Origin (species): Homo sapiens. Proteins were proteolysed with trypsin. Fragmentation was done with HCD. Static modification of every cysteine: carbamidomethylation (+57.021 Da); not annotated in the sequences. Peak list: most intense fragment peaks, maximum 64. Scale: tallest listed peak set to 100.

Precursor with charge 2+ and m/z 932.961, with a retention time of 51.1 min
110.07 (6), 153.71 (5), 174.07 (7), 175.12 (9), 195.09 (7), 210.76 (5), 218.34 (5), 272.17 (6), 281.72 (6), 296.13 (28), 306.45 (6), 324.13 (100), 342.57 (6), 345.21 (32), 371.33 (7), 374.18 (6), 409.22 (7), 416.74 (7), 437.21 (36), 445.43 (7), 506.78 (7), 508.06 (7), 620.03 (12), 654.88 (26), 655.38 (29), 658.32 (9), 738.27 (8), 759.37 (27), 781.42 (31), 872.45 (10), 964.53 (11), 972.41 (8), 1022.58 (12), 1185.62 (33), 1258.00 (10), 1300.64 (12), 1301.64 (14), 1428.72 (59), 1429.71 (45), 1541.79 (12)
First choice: [Acetyl]-SGHIQDYQITASSIFR
ID confidence: high, 90%
Not ruled out: none close
Monoisotopic mass: 1863.9115 Da; Share of listed intensity explained: 43%; Cleavages seen: 6 of 15; From protein: EGF-like repeat and discoidin I-like domain-containing protein 3 (EDIL3, O43854); Protein positions: 327-342; Protein's organism: Homo sapiens; Measured neutral mass: 1863.907 Da
Explained peaks:
324.13	b3
437.21	b4
1185.62	y10
781.42	y7
296.13	a3
1301.64	y11 isotope
1541.79	y13
1300.64	y11
175.12	y1
409.22	a4
195.09	internal GH
110.07	Imm-H